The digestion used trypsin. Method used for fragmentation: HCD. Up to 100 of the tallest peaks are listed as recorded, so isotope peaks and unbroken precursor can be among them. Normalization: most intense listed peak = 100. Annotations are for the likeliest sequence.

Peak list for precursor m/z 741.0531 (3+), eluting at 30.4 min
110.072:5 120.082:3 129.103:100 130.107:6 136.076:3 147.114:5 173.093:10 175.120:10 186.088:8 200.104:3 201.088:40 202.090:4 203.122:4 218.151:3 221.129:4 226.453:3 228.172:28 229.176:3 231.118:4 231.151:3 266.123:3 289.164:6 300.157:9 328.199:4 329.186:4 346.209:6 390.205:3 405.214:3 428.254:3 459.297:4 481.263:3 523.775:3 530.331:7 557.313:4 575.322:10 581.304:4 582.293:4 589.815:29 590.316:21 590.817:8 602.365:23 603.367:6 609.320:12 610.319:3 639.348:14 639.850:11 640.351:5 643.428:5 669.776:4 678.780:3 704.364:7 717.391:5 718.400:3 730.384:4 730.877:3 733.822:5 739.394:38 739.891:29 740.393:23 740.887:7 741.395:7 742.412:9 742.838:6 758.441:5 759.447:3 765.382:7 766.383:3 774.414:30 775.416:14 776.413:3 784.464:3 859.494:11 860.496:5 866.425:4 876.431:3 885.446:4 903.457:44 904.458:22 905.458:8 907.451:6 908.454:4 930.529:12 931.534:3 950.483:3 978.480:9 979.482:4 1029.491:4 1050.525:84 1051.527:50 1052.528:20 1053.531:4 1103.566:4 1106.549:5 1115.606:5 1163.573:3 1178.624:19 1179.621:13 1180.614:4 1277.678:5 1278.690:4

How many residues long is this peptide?
Its length is 22 residues.

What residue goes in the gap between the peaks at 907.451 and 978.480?
The match is alanine (A): gap 71.029, residue mass 71.037.

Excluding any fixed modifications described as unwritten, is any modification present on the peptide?
No, none to report.

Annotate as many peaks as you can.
{"110.072": "imm(H)", "129.103": "y1-H2O", "130.107": "y1-H2O M+1", "147.114": "y1", "203.122": "a2", "218.151": "y2", "231.118": "b2", "328.199": "y3-H2O", "329.186": "y3-NH3", "346.209": "y3", "459.297": "y4", "481.263": "b4", "530.331": "y5", "582.293": "b12^2", "609.320": "b5", "610.319": "b5 M+1", "643.428": "y6", "758.441": "y7", "759.447": "y7 M+1", "859.494": "y8", "860.496": "y8 M+1", "907.451": "b9", "908.454": "b9 M+1", "930.529": "y9", "931.534": "y9 M+1", "978.480": "b10", "979.482": "b10 M+1", "1106.549": "b11", "1115.606": "y11", "1163.573": "b12"}

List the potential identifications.
VMIHQPSGGAQGQATDIAIQAK
ID confidence: high

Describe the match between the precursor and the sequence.
The calculated m/z comes out at 741.0513, for an error of +2.4 ppm.

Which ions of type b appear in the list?
b2, b4, b5, b9, b10, b11 and b12.